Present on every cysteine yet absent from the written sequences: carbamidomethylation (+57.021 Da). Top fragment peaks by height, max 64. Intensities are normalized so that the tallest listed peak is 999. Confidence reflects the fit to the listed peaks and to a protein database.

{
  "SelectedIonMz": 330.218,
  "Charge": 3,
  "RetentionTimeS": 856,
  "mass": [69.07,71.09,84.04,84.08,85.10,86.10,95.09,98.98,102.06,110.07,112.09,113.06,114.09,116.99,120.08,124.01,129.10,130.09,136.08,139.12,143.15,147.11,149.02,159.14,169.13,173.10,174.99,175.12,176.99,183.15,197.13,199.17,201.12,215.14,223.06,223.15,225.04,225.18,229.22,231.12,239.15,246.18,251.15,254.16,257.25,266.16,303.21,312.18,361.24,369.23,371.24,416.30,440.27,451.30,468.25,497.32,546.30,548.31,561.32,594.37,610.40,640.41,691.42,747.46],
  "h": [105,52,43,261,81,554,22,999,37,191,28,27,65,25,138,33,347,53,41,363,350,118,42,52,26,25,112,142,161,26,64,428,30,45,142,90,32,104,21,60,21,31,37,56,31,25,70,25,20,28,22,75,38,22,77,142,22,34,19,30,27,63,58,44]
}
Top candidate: LKHIPRPK 98%
Modified residues: none
Chemical formula: C46H81N15O9
Calculated monoisotopic mass: 987.6342 Da
Backbone bonds with an ion: 4 of 7
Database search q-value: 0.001
Species: Schistosoma mansoni
Precursor neutral mass: 987.632 Da
Ion assignments: 84.08 is imm(K-NH3), 86.10 is imm(L/I), 110.07 is imm(H), 112.09 is imm(R-NH3), 129.10 is y1-H2O, 130.09 is y1-NH3, 147.11 is y1, 361.24 is b3-H2O, 497.32 is y4, 610.40 is y5, 747.46 is y6

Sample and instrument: Species of origin: Schistosoma mansoni. Experimental condition: material: male posterior third (back end); time: adult, 45 days after mouse infection; sex: male. The proteins had been digested by trypsin.